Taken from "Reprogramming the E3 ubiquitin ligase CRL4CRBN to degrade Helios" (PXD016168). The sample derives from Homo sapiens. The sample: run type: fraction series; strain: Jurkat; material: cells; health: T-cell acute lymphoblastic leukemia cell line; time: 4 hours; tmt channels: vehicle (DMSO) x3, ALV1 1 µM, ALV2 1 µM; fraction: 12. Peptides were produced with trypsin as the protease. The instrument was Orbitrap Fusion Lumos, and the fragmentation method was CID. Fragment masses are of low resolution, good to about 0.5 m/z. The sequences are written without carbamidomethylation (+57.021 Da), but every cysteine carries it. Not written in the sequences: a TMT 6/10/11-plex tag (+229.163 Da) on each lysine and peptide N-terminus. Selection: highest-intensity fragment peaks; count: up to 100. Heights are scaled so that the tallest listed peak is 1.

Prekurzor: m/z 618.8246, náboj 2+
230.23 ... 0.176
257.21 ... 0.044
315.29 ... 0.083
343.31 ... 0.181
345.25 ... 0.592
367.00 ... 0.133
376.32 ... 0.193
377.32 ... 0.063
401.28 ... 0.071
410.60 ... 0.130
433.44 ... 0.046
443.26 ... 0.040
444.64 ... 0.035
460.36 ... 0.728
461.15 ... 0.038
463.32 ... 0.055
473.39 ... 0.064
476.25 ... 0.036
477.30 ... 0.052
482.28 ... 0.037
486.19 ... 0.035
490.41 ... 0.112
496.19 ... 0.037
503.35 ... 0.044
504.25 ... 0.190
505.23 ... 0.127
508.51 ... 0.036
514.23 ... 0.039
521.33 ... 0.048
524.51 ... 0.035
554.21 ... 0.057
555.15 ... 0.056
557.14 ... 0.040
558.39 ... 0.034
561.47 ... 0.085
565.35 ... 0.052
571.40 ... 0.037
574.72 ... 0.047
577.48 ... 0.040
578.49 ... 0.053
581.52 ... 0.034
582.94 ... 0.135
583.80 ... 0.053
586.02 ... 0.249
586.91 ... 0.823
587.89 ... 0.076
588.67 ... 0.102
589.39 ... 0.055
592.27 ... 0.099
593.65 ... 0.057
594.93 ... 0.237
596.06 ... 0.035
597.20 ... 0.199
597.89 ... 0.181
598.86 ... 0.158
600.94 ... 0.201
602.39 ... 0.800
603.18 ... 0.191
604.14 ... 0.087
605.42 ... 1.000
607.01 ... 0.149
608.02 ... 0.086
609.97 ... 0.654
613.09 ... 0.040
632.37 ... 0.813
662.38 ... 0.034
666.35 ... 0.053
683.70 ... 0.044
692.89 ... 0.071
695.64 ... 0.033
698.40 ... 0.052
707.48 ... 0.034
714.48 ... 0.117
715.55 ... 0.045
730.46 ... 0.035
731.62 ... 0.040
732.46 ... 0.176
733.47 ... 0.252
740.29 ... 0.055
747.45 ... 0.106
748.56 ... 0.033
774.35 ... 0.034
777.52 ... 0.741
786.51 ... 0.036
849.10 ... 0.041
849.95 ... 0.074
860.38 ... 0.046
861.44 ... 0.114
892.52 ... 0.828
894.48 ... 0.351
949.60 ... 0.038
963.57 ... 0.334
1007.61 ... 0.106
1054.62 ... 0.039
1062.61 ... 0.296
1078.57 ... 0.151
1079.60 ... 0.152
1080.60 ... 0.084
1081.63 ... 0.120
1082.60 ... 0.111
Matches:
1) IFDGDDAVR (confidence 0.99)
Modifications: only the fixed ones
Molecular formula: C51[13C]4H86N13[15N]O18
Monoisotopic mass: 1235.6349 Da
Share of listed intensity explained: 46%
Bonds covered: 8 of 8
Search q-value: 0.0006
From protein: Diacylglycerol kinase theta (DGKQ, P52824)
Location: 302-310
Order not fixed by the main ion series: none
Peak annotations:
y2-NH3	257.21
a1	315.29
b1	343.31
y3	345.25
y4-NH3	443.26
y4	460.36
b2	490.41
a3	577.48
b3	605.42
p-H2O++	609.97
y6	632.37
b4	662.38
y7-NH3	730.46
y7	747.45
y7 13C	748.56
b5	777.52
b6	892.52
y8	894.48
b7	963.57
b8	1062.61